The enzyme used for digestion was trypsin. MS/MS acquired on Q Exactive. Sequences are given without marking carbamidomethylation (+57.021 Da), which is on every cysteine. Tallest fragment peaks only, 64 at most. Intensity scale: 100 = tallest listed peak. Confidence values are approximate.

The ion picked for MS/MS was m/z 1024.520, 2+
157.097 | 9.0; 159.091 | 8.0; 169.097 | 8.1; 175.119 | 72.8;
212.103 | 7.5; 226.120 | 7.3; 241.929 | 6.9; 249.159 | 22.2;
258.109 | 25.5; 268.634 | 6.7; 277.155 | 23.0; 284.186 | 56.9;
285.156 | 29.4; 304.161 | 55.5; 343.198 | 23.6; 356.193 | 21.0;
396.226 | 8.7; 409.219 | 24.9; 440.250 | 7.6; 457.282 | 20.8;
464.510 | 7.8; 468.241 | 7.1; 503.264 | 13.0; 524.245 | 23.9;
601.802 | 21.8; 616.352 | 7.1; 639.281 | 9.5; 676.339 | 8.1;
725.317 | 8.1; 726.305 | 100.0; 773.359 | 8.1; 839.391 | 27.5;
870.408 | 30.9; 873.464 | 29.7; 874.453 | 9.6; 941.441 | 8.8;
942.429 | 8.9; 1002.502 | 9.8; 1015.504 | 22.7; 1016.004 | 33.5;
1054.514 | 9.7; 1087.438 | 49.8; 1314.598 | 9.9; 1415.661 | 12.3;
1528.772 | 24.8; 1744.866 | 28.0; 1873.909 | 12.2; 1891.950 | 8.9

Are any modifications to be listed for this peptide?
No.

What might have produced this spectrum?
{"GVQAFITEMLAPNRSEER": "confident, 99%"}

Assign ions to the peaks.
157.097 = b2, 169.097 = int(AP), 175.119 = y1, 212.103 = int(PN), 285.156 = b3, 304.161 = y2, 356.193 = b4, 396.226 = int(LAPN), 503.264 = b5, 601.802 = y10++, 616.352 = b6, 676.339 = y5, 773.359 = y6-NH3, 870.408 = y7-NH3, 941.441 = y8-NH3, 1015.504 = precursor-H2O++, 1016.004 = precursor-NH3++, 1054.514 = y9-NH3, 1314.598 = y11-NH3, 1415.661 = y12-NH3, 1528.772 = b14, 1744.866 = b16, 1873.909 = b17, 1891.950 = y16

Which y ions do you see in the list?
y1, y2, y5, y10 and y16.